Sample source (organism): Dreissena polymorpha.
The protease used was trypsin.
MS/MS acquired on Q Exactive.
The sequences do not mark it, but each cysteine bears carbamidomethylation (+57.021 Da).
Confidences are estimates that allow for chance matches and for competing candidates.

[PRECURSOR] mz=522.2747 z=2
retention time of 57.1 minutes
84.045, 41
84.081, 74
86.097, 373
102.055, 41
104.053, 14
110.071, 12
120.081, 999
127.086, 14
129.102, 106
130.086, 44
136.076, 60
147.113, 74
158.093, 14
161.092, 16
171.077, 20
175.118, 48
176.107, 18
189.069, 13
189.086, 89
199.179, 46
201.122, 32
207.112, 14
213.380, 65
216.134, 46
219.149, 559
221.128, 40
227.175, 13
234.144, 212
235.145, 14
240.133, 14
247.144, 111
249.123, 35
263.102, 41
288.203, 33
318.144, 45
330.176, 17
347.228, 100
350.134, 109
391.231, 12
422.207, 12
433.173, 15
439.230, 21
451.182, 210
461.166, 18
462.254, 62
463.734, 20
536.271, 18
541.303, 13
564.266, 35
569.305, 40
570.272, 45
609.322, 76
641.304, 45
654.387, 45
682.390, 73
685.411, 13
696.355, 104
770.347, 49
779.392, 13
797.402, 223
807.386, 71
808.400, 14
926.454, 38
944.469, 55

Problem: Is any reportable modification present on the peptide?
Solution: No, there is none to report.

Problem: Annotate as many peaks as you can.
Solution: 147.113 y1+, 234.144 y2+, 347.228 y3+, 462.254 y4+, 609.322 y5+, 696.355 y6+, 797.402 y7+, 944.469 y8+, 247.144 b2+, 129.102 y1-H2O+, 130.086 y1-NH3+, 216.134 y2-H2O+, 779.392 y7-H2O+, 926.454 y8-H2O+, 463.734 y8-H2O++, 219.149 a2+, 161.092 internal-TS-CO, 171.077 internal-TS-H2O, 189.086 internal-TS, 201.122 internal-IS, 221.128 internal-FT-CO, 249.123 internal-FT, 263.102 internal-FD, 350.134 internal-SFD, 451.182 internal-TSFD, 84.081 Imm-K-NH3, 86.097 Imm-L/I, 120.081 Imm-F

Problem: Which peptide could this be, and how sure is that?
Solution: VFTSFDISK (firm, 99%)

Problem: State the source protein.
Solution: Integrin alpha third immunoglobulin-like domain-containing protein (DPMN_191444, A0A9D3Y2B4), residues 95 to 103.

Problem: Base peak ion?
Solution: Assignment for m/z 120.081: Imm-F, i.e. the immonium ion of phenylalanine.

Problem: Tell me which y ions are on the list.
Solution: y1, y2, y3, y4, y5, y6, y7 and y8.

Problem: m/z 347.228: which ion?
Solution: Peak at m/z 347.228, assigned y3+: the last 3 residues (ISK), charge 1+.